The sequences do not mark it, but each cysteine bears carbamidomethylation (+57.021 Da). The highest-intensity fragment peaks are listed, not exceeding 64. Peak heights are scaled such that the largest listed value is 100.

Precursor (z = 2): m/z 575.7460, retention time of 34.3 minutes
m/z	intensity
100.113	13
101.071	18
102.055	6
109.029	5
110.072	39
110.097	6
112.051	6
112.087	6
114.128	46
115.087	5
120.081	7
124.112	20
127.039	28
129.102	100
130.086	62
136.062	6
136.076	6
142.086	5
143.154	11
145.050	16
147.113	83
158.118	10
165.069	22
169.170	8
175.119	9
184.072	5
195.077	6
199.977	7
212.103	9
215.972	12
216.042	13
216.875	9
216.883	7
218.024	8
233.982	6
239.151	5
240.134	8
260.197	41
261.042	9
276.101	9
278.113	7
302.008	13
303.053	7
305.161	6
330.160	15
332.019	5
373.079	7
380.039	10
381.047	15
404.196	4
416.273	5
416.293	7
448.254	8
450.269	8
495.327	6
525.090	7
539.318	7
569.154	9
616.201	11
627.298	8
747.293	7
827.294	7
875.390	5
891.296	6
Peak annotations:
- 147.113: y1+
- 260.197: y2+
- 747.293: y5+
- 875.390: y6+
- 276.101: b2+
- 404.196: b3+
- 891.296: b6+
- 129.102: y1-H2O+
- 130.086: y1-NH3+
- 212.103: b2-CH4SO+
- 827.294: b6-CH4SO+
- 616.201: int KY[Phospho]ED
- 101.071: immonium Q
- 102.055: immonium E
- 136.076: immonium Y
- 216.042: immonium Y(ph)
Call: M[Oxidation]QKY[Phospho]EDIK
Assignment confidence: confident
Molecular formula: C46H76N11O19PS
Calculated mass: 1149.4777 Da
Matched intensity: 44%
Cleavages seen: 4 of 7
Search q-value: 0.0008
From protein: Neuronal membrane glycoprotein M6-a (Gpm6a, P35802)
Residues: 248-255
Order not shown by the fragments: M1-Q2, Y4-D6

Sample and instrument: The origin of the sample is Mus musculus. Conditions of this sample: method: TMT labelled, phosphopeptide enrichment, LC-MS/MS; extract: phosphotyrosine enrichment. Proteins were cut into peptides with trypsin. Fragmented using HCD.